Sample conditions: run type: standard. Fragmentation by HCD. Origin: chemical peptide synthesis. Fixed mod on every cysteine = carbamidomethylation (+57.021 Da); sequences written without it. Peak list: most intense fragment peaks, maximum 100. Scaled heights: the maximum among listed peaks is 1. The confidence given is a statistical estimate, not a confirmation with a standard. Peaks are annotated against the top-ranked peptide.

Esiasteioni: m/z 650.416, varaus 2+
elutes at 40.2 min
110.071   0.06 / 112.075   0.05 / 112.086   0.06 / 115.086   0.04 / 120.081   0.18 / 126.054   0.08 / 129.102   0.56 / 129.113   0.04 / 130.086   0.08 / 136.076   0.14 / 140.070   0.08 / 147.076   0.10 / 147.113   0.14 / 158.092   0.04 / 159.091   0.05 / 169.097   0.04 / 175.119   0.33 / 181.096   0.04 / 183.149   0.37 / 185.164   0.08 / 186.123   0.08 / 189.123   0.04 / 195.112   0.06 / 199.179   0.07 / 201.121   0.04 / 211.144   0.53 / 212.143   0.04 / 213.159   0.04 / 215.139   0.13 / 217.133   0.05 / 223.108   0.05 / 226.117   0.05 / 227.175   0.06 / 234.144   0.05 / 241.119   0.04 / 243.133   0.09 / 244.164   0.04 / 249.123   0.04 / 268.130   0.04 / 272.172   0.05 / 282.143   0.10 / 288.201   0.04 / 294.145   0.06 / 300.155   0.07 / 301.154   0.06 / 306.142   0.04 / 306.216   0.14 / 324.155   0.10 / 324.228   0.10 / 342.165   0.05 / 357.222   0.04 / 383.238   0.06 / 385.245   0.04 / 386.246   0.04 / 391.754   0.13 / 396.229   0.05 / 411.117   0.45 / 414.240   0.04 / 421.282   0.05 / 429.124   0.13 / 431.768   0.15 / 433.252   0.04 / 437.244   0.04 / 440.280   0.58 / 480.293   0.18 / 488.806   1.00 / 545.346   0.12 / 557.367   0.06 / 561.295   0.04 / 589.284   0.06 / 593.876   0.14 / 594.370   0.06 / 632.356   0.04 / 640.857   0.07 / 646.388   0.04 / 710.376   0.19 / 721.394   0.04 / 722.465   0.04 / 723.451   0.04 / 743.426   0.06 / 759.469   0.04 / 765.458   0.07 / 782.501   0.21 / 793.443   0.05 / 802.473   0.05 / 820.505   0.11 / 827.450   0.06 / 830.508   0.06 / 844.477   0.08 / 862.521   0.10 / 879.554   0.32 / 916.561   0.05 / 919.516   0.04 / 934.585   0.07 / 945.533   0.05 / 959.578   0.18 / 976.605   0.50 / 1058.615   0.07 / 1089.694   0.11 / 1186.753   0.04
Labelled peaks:
175.12 → y1
288.20 → y2
782.50 → y6
391.75 → y6(2+)
879.55 → y7
440.28 → y7(2+)
976.61 → y8
488.81 → y8(2+)
1089.69 → y9
545.35 → y9(2+)
1186.75 → y10
593.88 → y10(2+)
211.14 → b2
324.23 → b3
421.28 → b4
158.09 → y1-NH3
383.24 → y6-NH3(2+)
862.52 → y7-NH3
431.77 → y7-NH3(2+)
959.58 → y8-NH3
480.29 → y8-NH3(2+)
306.22 → b3-H2O
183.15 → a2
195.11 → internal-PP
226.12 → internal-PQ
112.09 → imm(R-NH3)
129.11 → imm(R)
Proposed peptide: LPLPPPQIRIR
Confidence: confident
Modified residues: none | Elemental formula: C61H106N18O13 | Theoretical neutral mass: 1298.8187 Da | Bond coverage: 7 of 10 | Order not shown by the fragments: P6-R9